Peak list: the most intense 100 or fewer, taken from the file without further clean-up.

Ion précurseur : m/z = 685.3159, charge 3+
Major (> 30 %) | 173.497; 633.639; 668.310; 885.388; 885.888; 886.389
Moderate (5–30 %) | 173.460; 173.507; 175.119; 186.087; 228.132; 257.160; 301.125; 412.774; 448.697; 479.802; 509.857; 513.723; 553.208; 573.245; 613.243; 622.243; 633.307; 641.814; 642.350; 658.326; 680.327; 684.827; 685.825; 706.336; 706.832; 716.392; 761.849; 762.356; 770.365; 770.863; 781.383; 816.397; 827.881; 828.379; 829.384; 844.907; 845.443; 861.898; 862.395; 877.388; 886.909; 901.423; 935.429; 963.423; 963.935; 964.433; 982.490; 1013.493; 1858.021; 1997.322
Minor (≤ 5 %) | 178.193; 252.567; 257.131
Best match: GAGVDDQENWHEGKENIR, probability 99%
Chemical formula: C85H128N28O32
Monoisotopic mass: 2052.9249 Da
Precursor error: +0.5 ppm
Share of listed intensity explained: 37%
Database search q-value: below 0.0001
Peak assignments:
y14++ 885.388
y14++ iso1 885.888
y14++ iso2 886.389
y13++ 827.881
y13++ iso1 828.379
y12++ iso1 770.863
y16++ 963.423
y7+ 845.443
y12++ 770.365
b3+ 186.087
y12-NH3++ 761.849
y5-NH3+ 642.350
y6+ 716.392
y10-NH3++ 633.307
y10++ 641.814
y12-NH3++ iso1 762.356
y11++ 706.336
y8+ 982.490
y11++ iso1 706.832
y1+ 175.119
internal AGV 228.132

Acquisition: Sample: Sus scrofa. Protein digestion was performed with trypsin. Note that the instrument was Orbitrap Fusion.